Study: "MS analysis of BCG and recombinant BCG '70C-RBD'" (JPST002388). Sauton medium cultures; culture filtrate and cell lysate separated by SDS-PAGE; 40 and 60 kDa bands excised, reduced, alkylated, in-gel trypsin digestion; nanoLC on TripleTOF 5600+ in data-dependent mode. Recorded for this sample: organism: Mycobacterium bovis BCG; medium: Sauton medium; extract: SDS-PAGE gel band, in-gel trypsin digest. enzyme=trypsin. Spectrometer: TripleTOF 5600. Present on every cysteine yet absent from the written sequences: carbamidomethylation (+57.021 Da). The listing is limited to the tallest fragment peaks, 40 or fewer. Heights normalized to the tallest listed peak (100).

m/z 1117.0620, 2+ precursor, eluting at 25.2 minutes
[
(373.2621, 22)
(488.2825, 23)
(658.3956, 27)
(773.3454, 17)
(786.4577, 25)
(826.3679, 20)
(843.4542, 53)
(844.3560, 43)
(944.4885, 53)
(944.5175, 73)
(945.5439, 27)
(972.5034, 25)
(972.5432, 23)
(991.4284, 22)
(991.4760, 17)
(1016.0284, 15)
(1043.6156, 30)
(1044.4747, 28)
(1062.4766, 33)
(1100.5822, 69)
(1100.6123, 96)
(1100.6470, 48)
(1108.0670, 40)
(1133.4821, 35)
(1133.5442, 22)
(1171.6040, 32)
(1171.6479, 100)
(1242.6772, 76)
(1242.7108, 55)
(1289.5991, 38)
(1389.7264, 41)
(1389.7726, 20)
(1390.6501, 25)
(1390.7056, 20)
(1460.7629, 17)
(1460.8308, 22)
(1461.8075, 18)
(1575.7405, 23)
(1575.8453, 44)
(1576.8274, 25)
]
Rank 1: DSSPSLADAFAAGVTGQGLDVVR
Assignment confidence: high, 99%
Modified residues: none | Elemental formula: C95H153N27O35 | Intensity explained: 61% | Cleavages seen: 13 of 22 | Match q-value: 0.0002 | Order taken from the database: D1-S2, P4-D8, G13-V14, G18-L19, V21-R23
Peak assignments:
mz,ion
373.2621,y_3
488.2825,y_4
658.3956,y_6
773.3454,b_8
786.4577,y_7
826.3679,b_9-H2O
843.4542,y_8
844.3560,b_9
944.5175,y_9
972.5034,y_20^2
991.4284,b_10
1016.0284,y_21^2
1044.4747,b_11-H2O
1062.4766,b_11
1100.6123,y_11
1108.0670,precursor-H2O^2
1171.6479,y_12
1242.6772,y_13
1289.5991,b_14
1389.7264,y_14
1390.6501,b_15
1460.7629,y_15
1575.7405,b_17